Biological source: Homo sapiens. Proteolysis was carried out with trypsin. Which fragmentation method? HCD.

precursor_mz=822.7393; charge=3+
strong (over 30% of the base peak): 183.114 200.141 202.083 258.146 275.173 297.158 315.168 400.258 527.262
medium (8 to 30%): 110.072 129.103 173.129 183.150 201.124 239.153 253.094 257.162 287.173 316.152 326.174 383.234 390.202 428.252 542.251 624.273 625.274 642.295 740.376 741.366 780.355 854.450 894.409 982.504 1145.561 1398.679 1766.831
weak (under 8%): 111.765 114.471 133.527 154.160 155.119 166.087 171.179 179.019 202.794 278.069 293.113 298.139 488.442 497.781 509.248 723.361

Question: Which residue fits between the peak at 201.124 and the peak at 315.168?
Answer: Observed difference: 114.044. Matching residue: asparagine (N). Residue mass: 114.043.

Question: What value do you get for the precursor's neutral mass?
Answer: 2465.196 Da, i.e. (m/z − 1.00728) × 3.

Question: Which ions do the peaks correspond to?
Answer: 275.173 is y2, 390.202 is y3, 527.262 is y4, 642.295 is y5, 741.366 is y6, 854.450 is y7, 982.504 is y8, 1145.561 is y9, 201.124 is b2, 315.168 is b3, 428.252 is b4, 129.103 is y1-H2O, 257.162 is y2-H2O, 258.146 is y2-NH3, 509.248 is y4-H2O, 624.273 is y5-H2O, 625.274 is y5-NH3, 723.361 is y6-H2O, 183.114 is b2-H2O, 297.158 is b3-H2O, 298.139 is b3-NH3, 173.129 is a2, 287.173 is a3, 400.258 is a4, 202.083 is int(SN), 253.094 is int(N[+0.9840]H), 316.152 is int(LDS), 326.174 is int(PLD), 542.251 is int(PLDSE), 110.072 is imm. H

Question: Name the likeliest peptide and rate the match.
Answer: ISNIPLDSETHNYQIVN[+0.9840]HDQK
Match confidence: 0.95